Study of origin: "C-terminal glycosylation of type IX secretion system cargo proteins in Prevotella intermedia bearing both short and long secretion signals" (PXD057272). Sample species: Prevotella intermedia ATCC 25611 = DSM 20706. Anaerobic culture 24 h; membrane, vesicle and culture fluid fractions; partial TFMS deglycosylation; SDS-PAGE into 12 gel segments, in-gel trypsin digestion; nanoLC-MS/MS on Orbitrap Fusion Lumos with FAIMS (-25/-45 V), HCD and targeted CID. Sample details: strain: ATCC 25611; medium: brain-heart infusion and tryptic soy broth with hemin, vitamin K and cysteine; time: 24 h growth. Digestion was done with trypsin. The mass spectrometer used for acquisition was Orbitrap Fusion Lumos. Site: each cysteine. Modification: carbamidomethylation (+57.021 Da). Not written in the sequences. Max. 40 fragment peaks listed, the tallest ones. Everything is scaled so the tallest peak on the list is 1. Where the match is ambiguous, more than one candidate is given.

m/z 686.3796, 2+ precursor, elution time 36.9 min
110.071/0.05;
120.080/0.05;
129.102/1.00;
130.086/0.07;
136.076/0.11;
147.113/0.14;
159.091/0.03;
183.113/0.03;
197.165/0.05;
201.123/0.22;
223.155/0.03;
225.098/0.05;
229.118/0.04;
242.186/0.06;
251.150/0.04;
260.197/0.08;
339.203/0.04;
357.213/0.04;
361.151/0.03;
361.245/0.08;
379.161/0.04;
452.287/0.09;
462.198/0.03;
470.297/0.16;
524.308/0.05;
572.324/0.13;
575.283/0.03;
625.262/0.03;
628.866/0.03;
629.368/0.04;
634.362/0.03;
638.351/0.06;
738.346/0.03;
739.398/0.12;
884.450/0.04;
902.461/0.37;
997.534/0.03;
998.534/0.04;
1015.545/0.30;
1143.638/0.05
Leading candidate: DLKLYTNYTIK
Conf.: confident, 99%
Modifications: none; Chemical formula: C64H102N14O19; Error: +0.1 ppm; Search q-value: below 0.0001; Measured neutral mass: 1370.745 Da
Annotation: y1-H2O+ at 129.102; y7+ at 902.461; y8+ at 1015.545; a2+ at 201.123; b4+ at 470.297; y1+ at 147.113; y9++ at 572.324; y6+ at 739.398; immonium Y at 136.076; b4-H2O+ at 452.287; y2+ at 260.197; y3+ at 361.245; y1-NH3+ at 130.086; y2-H2O+ at 242.186; y5+ at 638.351; y9+ at 1143.638; y4+ at 524.308; b2+ at 229.118; b3-H2O+ at 339.203; y7-H2O+ at 884.450; int. YTN at 379.161; y10++ M+1 at 629.368; b3+ at 357.213; y8-H2O+ M+1 at 998.534; y8-H2O+ at 997.534; int. YTN-H2O at 361.151; y10++ at 628.866